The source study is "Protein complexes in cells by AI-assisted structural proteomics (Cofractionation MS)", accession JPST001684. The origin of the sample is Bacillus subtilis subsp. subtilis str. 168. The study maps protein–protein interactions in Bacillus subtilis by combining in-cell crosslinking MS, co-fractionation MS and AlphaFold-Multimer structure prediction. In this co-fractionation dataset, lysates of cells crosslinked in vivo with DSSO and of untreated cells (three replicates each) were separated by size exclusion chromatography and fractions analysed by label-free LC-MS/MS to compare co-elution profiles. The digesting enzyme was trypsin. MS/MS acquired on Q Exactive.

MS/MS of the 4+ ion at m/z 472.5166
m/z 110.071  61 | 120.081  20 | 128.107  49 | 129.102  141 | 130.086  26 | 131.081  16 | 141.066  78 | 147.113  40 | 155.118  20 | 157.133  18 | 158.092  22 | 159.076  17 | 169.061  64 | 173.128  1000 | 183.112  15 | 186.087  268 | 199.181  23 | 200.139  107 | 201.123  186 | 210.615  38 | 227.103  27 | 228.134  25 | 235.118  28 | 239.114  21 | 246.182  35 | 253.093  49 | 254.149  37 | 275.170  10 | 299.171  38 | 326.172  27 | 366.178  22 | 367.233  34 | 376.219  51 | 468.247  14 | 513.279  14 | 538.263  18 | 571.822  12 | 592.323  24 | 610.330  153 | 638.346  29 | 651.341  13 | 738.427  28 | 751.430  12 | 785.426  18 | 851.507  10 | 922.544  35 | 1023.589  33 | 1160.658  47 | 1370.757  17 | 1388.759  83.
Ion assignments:
| m/z | ion |
|---|---|
| 110.071 | imm H |
| 129.102 | y1-H2O |
| 130.086 | y1-NH3 |
| 147.113 | y1 |
| 158.092 | AN-CO internal |
| 173.128 | a2 |
| 183.112 | b2-H2O |
| 186.087 | AN internal |
| 200.139 | NI-CO internal |
| 201.123 | b2 |
| 228.134 | NI internal |
| 235.118 | PH internal |
| 239.114 | HT internal |
| 253.093 | DH internal |
| 254.149 | b3-H2O |
| 275.170 | y2 |
| 299.171 | LAN internal |
| 366.178 | IDH internal |
| 376.219 | y3 |
| 513.279 | y4 |
| 571.822 | y10-H2O²⁺ |
| 592.323 | y5-H2O |
| 610.330 | y5 |
| 638.346 | y11²⁺ |
| 738.427 | y6 |
| 751.430 | y13²⁺ |
| 851.507 | y7 |
| 922.544 | y8 |
| 1023.589 | y9 |
| 1160.658 | y10 |
| 1370.757 | y12-H2O |
| 1388.759 | y12 |
Sequence: SLANIIDHTALKPHTQK
Chance of being right: 0.99
Other candidates: none
Mods: none; Elemental formula: C83H139N25O25; Calculated monoisotopic mass: 1886.0374 Da; Precursor error: -0.1 ppm; From protein: Deoxyribose-phosphate aldolase (deoC, P39121); Species: Bacillus subtilis; Order taken from the database: S1-L2, A3-N4